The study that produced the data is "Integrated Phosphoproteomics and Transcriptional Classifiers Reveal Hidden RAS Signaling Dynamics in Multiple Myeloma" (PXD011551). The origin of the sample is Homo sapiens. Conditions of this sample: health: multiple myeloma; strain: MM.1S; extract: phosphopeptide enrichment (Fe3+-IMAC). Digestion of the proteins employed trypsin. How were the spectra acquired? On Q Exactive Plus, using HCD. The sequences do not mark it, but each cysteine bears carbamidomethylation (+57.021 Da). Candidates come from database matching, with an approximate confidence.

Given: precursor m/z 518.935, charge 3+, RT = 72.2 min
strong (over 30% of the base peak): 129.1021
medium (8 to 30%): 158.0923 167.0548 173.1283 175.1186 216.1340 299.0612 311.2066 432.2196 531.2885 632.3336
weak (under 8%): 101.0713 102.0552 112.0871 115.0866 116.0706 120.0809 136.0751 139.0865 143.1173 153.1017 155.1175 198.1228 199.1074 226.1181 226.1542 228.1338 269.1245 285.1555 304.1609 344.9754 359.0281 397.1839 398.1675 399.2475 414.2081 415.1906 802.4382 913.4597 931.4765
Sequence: SKS(ph)LKEGLTVQER (80%) / S(ph)KSLKEGLTVQER (20%)
Source protein: Isoform 2 of Myosin phosphatase Rho-interacting protein (MPRIP, Q6WCQ1-2)
Protein positions: 1014-1026
Organism: Homo sapiens
Fragment annotation under the best match: 175.12 -> y1 +R | 304.16 -> y2 +E | 432.22 -> y3 +Q | 531.29 -> y4 +V | 632.33 -> y5 +T | 802.44 -> y7 +GL | 931.48 -> y8 +E | 216.13 -> b2 +SK | 158.09 -> y1-NH3 | 414.21 -> y3-H2O | 415.19 -> y3-NH3 | 198.12 -> b2-H2O | 199.11 -> b2-NH3 | 285.16 -> b3-H3PO4 | 101.07 -> Q immonium | 102.06 -> E immonium | 112.09 -> R-NH3 immonium